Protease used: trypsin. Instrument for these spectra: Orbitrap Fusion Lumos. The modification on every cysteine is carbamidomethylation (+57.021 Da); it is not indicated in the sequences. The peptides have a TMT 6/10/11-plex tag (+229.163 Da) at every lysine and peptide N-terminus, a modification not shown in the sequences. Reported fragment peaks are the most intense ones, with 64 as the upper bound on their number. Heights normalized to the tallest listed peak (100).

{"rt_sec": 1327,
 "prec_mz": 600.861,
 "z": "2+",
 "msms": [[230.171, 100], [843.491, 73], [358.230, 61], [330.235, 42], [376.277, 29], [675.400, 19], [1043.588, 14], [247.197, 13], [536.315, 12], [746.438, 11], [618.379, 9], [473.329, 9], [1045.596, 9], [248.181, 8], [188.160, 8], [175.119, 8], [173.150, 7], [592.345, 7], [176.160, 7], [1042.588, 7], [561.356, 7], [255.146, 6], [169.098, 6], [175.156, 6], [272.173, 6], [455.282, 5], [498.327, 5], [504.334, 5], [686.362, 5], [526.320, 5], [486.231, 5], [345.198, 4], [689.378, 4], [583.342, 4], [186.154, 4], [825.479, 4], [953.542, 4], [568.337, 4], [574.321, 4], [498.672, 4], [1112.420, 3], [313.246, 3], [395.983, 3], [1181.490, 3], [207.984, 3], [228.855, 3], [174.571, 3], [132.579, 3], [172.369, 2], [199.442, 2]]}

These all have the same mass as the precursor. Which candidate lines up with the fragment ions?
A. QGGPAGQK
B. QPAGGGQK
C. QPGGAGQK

Choice B (QPAGGGQK).

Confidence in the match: 99%
Annotation: 376.28 is y1+, 504.33 is y2+, 561.36 is y3+, 618.38 is y4+, 675.40 is y5+, 746.44 is y6+, 843.49 is y7+, 358.23 is b1+, 455.28 is b2+, 526.32 is b3+, 583.34 is b4+, 330.24 is a1+, 498.33 is a3+, 592.35 is parent-NH3++, 169.10 is int(PA), 230.17 is cleaved tag